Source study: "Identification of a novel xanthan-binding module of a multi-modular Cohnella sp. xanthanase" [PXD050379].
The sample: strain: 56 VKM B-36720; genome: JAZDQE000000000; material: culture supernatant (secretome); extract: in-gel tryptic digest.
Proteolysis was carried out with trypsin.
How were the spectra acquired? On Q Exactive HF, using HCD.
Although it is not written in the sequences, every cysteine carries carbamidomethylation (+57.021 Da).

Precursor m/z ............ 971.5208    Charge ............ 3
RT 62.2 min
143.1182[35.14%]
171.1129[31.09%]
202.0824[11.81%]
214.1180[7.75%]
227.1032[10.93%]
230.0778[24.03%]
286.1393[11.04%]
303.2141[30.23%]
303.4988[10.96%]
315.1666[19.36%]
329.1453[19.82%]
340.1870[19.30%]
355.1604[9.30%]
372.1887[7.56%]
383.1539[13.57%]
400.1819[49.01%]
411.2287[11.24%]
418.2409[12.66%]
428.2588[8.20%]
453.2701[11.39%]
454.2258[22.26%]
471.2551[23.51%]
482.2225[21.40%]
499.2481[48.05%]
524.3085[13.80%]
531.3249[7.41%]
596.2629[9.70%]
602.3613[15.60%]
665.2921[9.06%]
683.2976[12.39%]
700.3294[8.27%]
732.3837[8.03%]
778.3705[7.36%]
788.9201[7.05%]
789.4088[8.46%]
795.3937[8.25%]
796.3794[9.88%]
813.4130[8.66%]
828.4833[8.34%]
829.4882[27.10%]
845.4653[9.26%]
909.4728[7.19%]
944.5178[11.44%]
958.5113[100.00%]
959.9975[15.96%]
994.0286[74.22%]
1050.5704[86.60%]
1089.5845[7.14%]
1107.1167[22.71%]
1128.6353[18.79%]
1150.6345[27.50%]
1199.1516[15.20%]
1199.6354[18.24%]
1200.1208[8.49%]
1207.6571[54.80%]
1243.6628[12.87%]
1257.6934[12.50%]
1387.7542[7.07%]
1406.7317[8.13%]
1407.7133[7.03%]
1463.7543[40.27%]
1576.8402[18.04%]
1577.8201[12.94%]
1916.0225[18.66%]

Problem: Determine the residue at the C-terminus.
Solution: Lysine, symbol K.

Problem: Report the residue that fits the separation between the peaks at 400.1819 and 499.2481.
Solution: The peaks are 99.0662 apart, matching valine (V) with residue mass 99.0684.

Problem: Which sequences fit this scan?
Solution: AVDNVNSIIAPEIIGYDALDQVAIDRK
Confidence: near certain, 99%

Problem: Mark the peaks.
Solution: y2 at 303.2141 | y3 at 418.2409 | y4 at 531.3249 | y5 at 602.3613 | y7 at 829.4882 | y8 at 944.5178 | y10 at 1128.6353 | y11 at 1243.6628 | y12 at 1406.7317 | y13 at 1463.7543 | y13^2 at 732.3837 | y14 at 1576.8402 | y14^2 at 788.9201 | y15^2 at 845.4653 | y17 at 1916.0225 | y17^2 at 958.5113 | y18^2 at 994.0286 | y19^2 at 1050.5704 | y20^2 at 1107.1167 | y21^2 at 1150.6345 | y22^2 at 1207.6571 | b2 at 171.1129 | b3 at 286.1393 | b4 at 400.1819 | b5 at 499.2481 | b7 at 700.3294 | b8 at 813.4130 | y22-NH3^2 at 1199.1516 | b4-NH3 at 383.1539 | b5-NH3 at 482.2225 | b6-NH3 at 596.2629 | b7-NH3 at 683.2976 | b8-H2O at 795.3937 | b8-NH3 at 796.3794 | b9-NH3 at 909.4728 | a2 at 143.1182 | a4 at 372.1887 | a5 at 471.2551 | int. NS at 202.0824 | int. NV at 214.1180 | int. PE at 227.1032 | int. DN at 230.0778 | int. NSI at 315.1666 | int. VDN at 329.1453 | int. PEI at 340.1870 | int. PEII at 453.2701

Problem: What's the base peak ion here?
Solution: It is y17^2 at m/z 958.5113: the last 17 residues (PEIIGYDALDQVAIDRK), charge 2+.

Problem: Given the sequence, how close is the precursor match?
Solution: theoretical_mz=971.5170; error=+3.9 ppm.

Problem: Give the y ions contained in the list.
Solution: y2, y3, y4, y5, y7, y8, y10, y11, y12, y13, y14, y15, y17, y18, y19, y20, y21 and y22.